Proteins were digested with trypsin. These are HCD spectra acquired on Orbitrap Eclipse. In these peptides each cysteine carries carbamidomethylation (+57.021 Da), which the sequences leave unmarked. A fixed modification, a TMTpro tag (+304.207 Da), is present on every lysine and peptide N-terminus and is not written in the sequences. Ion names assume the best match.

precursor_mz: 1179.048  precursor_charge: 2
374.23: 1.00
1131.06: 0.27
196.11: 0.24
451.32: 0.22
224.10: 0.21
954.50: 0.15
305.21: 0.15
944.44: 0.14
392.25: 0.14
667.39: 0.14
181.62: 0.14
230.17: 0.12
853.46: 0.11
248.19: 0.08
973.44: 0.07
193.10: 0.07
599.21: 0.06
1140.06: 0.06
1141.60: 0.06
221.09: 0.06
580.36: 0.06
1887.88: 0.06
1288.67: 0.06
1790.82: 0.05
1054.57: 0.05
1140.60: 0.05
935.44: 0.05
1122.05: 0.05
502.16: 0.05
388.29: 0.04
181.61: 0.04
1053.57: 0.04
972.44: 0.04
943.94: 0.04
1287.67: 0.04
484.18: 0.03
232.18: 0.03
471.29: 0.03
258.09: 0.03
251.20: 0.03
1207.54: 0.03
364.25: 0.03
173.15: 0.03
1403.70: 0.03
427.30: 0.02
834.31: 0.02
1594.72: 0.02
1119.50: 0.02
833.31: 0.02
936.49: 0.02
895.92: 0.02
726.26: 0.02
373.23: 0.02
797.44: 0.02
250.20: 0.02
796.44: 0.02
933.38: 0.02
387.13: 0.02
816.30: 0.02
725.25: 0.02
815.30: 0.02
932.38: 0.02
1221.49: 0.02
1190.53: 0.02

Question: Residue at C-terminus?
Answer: Lysine (K).

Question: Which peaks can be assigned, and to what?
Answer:
* 305.21 = whole tag
* 451.32 = y1
* 471.29 = b2-H3PO4
* 580.36 = y2
* 667.39 = y3
* 796.44 = y4
* 797.44 = y4 M+1
* 853.46 = y5
* 936.49 = y6-H2O
* 954.50 = y6
* 972.44 = b6-H3PO4
* 1053.57 = y7
* 1054.57 = y7 M+1
* 1119.50 = b7-H3PO4
* 1140.60 = y8
* 1141.60 = y8 M+1
* 1287.67 = y9
* 1288.67 = y9 M+1

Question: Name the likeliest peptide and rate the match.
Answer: S[Phospho]PPCEDFSVTGESEK
Match confidence: firm, 99%